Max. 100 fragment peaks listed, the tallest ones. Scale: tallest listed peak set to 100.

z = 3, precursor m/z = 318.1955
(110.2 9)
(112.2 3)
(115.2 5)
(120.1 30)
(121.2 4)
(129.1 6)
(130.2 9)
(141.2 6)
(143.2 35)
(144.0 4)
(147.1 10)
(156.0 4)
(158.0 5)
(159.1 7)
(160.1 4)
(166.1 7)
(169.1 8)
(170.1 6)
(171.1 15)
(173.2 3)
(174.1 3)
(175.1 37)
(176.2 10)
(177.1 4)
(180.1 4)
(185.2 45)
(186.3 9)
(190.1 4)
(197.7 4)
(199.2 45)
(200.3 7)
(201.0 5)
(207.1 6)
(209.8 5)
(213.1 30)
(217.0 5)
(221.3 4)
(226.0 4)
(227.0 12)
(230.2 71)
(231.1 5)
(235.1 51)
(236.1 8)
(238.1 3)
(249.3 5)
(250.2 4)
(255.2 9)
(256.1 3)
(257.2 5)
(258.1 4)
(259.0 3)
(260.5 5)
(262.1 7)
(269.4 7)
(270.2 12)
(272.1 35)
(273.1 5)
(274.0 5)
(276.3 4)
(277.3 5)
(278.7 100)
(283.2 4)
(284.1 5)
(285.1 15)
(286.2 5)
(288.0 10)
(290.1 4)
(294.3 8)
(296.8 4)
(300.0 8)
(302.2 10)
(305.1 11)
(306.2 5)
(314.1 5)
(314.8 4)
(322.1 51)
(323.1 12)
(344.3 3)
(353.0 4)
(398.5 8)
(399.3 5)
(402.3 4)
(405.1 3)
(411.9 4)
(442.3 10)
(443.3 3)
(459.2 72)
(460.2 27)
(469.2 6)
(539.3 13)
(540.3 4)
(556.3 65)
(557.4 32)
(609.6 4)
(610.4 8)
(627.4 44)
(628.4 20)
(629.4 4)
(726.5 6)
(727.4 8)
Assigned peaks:
110.2  imm H
120.1  imm F
175.1  y_1
199.2  b_4 2+ or a_2
227.0  b_2
230.2  y_3 2+
278.7  y_4 2+
305.1  y_2-NH3
322.1  y_2
442.3  y_3-NH3
443.3  y_3-NH3 13C
459.2  y_3
460.2  y_3 13C
539.3  y_4-NH3
540.3  y_4-NH3 13C
556.3  y_4
557.4  y_4 13C
627.4  y_5
628.4  y_5 13C
Top hit: LLVAPHFR
Estimated probability: 99%
Lower-ranked matches: none
Mods: none | Monoisotopic mass: 951.5654 Da | Error: -0.8 ppm | Explained intensity: 51% | Backbone bonds with an ion: 6 of 7 | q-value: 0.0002 | Measured neutral mass: 951.565 Da | Order taken from the database: none

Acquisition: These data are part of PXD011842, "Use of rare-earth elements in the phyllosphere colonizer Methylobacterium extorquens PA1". The sample material stems from Methylorubrum extorquens PA1. Sample details: strain: PA1; material: bacterial cells; setting: in planta (Arabidopsis thaliana phyllosphere). Proteins were proteolysed with trypsin. Recorded with HCD fragmentation (instrument: Orbitrap Fusion). MS2 resolution: low (0.5 m/z tolerance).